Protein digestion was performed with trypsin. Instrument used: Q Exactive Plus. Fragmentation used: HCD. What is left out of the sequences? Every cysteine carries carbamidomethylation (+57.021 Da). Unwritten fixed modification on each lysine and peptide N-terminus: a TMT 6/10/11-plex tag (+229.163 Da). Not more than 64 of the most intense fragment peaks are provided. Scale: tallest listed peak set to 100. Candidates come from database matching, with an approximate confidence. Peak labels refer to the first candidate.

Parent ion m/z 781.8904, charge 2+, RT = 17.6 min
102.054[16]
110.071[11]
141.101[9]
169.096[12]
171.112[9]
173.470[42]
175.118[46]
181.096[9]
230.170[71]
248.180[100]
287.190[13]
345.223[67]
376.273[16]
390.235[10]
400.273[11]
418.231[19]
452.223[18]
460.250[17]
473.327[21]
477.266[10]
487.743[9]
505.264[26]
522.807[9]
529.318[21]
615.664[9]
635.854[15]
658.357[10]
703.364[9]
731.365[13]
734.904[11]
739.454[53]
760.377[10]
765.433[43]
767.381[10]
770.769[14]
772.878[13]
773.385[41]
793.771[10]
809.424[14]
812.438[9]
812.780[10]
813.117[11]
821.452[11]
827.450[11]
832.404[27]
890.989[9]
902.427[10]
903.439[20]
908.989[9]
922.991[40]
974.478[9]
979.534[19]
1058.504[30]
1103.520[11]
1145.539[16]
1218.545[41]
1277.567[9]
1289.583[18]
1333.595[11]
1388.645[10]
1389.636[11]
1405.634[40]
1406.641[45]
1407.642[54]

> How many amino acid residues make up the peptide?
13 amino acid residues.

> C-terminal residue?
Arginine, written R.

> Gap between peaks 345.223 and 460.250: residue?
The interval measures 115.027 and matches aspartate (D), residue mass 115.027.

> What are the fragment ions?
immonium E (102.05), y1 (175.12), cleaved tag (230.17), b1 (287.19), y3 (345.22), a2 (390.24), b2 (418.23), y4 (460.25), a3 (477.27), b3 (505.26), b5 (703.36), y7 (731.37), prec-H2O²⁺ (772.88), b6 (832.40), b7 (903.44), b8 (974.48), y10 (1058.50), b9 (1103.52), y11 (1145.54), b10 (1218.55), b11 (1289.58), b12 (1388.65)

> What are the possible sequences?
- GMSPTEAAEDAVR - 0.90

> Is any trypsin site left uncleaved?
It has none.

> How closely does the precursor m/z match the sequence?
With a calculated m/z of 781.8877, the error comes to +3.4 ppm.

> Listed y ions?
y1, y3, y4, y7, y10 and y11.

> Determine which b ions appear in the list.
b1, b2, b3, b5, b6, b7, b8, b9, b10, b11 and b12.